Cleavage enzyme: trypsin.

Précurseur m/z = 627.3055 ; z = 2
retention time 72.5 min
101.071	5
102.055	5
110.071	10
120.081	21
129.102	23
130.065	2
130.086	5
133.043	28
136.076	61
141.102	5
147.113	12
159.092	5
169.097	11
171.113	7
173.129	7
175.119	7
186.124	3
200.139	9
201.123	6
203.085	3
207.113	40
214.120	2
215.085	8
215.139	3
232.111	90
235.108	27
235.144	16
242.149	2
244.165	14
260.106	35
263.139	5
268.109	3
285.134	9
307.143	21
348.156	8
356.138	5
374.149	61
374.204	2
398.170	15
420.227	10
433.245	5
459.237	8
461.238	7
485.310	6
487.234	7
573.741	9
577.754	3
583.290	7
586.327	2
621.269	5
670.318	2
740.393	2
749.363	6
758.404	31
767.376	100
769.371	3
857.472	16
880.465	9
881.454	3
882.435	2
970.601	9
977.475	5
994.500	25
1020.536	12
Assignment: C[Carbamidomethyl]VNIPSYLC[Carbamidomethyl]K [high]
Formula: C54H88N14O16S2 | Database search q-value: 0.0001 | Order not shown by the fragments: C1-V2
Explained peaks:
y1 +K 147.113
y2 +C[Carbamidomethyl] 307.143
y3 +L 420.227
y4 +Y 583.290
y5 +S 670.318
y6 +P 767.376
y7 +I 880.465
y8 +N 994.500
b2 +C[Carbamidomethyl]V 260.106
b3 +N 374.149
b4 +I 487.234
y1-H2O 129.102
y1-NH3 130.086
y6-H2O 749.363
y8-NH3 977.475
b3-H2O 356.138
a1 133.043
a2 232.111
a4 459.237
internal VN-CO 186.124
internal VN 214.120
internal PSY 348.156
internal IPSY 461.238
internal PSYLC[Carbamidomethyl] 621.269
Y immonium 136.076